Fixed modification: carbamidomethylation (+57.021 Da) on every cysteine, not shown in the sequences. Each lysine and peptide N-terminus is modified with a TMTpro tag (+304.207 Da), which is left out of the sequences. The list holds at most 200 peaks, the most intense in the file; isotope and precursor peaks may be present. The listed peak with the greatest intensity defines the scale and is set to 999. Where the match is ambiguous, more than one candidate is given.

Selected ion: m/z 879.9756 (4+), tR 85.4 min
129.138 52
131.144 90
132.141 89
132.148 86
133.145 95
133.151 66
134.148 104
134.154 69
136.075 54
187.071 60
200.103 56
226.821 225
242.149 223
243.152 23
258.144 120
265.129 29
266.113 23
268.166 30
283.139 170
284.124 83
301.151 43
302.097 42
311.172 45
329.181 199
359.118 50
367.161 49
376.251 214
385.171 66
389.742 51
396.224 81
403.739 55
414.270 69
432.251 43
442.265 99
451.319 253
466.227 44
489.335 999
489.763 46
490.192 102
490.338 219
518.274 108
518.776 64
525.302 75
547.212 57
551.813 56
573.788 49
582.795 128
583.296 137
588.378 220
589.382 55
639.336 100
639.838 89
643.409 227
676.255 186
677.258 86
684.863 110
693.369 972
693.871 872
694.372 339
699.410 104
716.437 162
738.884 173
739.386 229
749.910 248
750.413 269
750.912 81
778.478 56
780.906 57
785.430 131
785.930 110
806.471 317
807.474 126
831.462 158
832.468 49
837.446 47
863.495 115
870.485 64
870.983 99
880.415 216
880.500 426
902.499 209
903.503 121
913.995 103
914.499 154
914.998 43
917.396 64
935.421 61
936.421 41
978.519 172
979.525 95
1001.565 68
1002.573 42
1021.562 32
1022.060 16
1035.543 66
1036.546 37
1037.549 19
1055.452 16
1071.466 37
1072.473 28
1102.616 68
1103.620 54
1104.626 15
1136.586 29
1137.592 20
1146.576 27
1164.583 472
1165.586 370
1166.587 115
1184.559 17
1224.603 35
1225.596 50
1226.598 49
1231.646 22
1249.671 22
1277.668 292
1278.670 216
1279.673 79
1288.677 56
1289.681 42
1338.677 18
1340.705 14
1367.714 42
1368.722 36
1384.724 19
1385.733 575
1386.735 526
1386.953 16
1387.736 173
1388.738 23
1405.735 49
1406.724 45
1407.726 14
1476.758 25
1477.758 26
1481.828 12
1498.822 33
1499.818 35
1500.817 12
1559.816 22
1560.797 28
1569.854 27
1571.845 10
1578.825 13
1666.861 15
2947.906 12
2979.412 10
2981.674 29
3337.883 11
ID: ALPGYGDGEIQATISGLALPGETVADQHK
Probability: 99%
Elemental formula: C143[13C]14H252N36[15N]4O50
Calculated monoisotopic mass: 3515.8757 Da
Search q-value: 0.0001
Precursor neutral mass: 3515.873 Da
Peaks accounted for:
reporter ion	129.138
reporter ion	131.144
reporter ion	132.141
reporter ion	132.148
reporter ion	133.145
reporter ion	133.151
reporter ion	134.148
reporter ion	134.154
Y immonium	136.075
GE internal	187.071
QA internal	200.103
IQ internal	242.149
IQ internal isotope	243.152
ISG internal	258.144
PGE-H2O internal	266.113
LPG internal	268.166
QAT-H2O internal	283.139
PGE internal	284.124
QAT internal	301.151
DGE internal	302.097
SGLA internal	329.181
GDGE internal	359.118
b1	376.251
PGET internal	385.171
y1	451.319
b2	489.335
PGYGD internal	490.192
b2 isotope	490.338
PGYGDG internal	547.212
y7++	551.813
y2	588.378
y2 isotope	589.382
b4	643.409
y10-NH3++	684.863
y10++	693.369
y10++ isotope	693.871
y10++ 2nd isotope	694.372
y3-NH3	699.410
y3	716.437
y11++	749.910
y11++ isotope	750.413
y11++ 2nd isotope	750.912
a5	778.478
y12++	785.430
y12++ isotope	785.930
b5	806.471
b5 isotope	807.474
y4	831.462
y4 isotope	832.468
b6	863.495
y14++	870.485
y14++ isotope	870.983
y5	902.499
y5 isotope	903.503
y15++	913.995
y15++ isotope	914.499
y15++ 2nd isotope	914.998
b7	978.519
b7 isotope	979.525
y6	1001.565
y6 isotope	1002.573
b8	1035.543
b8 isotope	1036.546
b8 2nd isotope	1037.549
y7	1102.616
y7 isotope	1103.620
y7 2nd isotope	1104.626
a9	1136.586
a9 isotope	1137.592
b9-H2O	1146.576
b9	1164.583
b9 isotope	1165.586
b9 2nd isotope	1166.587
a10	1249.671
b10	1277.668
b10 isotope	1278.670
b10 2nd isotope	1279.673
y9	1288.677
y9 isotope	1289.681
y10-H2O	1367.714
y10-H2O isotope	1368.722
y10	1385.733
y10 isotope	1386.735
y10 2nd isotope	1387.736
y10 3rd isotope	1388.738
b11	1405.735
b12	1476.758
b12 isotope	1477.758
y11	1498.822
y11 isotope	1499.818
y11 2nd isotope	1500.817
b13-NH3	1560.797
y12	1569.854

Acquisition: Protease used: trypsin. The data come from Orbitrap Fusion Lumos.